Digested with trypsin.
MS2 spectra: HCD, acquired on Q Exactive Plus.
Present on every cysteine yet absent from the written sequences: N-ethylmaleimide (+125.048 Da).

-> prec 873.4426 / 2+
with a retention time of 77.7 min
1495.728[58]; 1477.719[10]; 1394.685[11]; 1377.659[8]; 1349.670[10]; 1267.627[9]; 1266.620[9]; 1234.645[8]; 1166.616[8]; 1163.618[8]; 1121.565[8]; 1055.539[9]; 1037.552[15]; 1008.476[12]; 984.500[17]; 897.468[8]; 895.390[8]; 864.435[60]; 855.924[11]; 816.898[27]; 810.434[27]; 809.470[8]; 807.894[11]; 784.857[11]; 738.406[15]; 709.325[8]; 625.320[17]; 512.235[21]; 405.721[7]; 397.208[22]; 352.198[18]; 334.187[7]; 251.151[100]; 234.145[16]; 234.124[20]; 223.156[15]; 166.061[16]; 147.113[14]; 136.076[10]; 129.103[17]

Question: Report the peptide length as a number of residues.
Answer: Peptide length = 15 residues.

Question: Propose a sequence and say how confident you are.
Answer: LHTQNDGEILLDYSK (firm, 99%)

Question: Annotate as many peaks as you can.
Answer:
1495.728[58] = y13; 1477.719[10] = y13-H2O; 1394.685[11] = y12; 1377.659[8] = y12-NH3; 1349.670[10] = b12; 1267.627[9] = y11 isotope; 1266.620[9] = y11; 1234.645[8] = b11; 1166.616[8] = unassigned; 1163.618[8] = unassigned; 1121.565[8] = b10; 1055.539[9] = unassigned; 1037.552[15] = y9; 1008.476[12] = b9; 984.500[17] = unassigned; 897.468[8] = unassigned; 895.390[8] = b8; 864.435[60] = prec-H2O^2+; 855.924[11] = unassigned; 816.898[27] = y14^2+; 810.434[27] = unassigned; 809.470[8] = unassigned; 807.894[11] = y14-H2O^2+; 784.857[11] = unassigned; 738.406[15] = y6; 709.325[8] = b6; 625.320[17] = y5; 512.235[21] = y4; 405.721[7] = unassigned; 397.208[22] = y3; 352.198[18] = b3; 334.187[7] = b3-H2O; 251.151[100] = b2; 234.145[16] = y2; 234.124[20] = unassigned; 223.156[15] = a2; 166.061[16] = unassigned; 147.113[14] = y1; 136.076[10] = imm Y; 129.103[17] = y1-H2O

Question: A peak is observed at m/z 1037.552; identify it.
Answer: m/z 1037.552 is identified as y9, representing the last 9 residues (GEILLDYSK), charge 1+.

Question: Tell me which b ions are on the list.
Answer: b2, b3, b6, b8, b9, b10, b11 and b12.

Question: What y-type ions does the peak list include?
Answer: y1, y2, y3, y4, y5, y6, y9, y11, y12, y13 and y14.

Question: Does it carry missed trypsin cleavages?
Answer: There are none.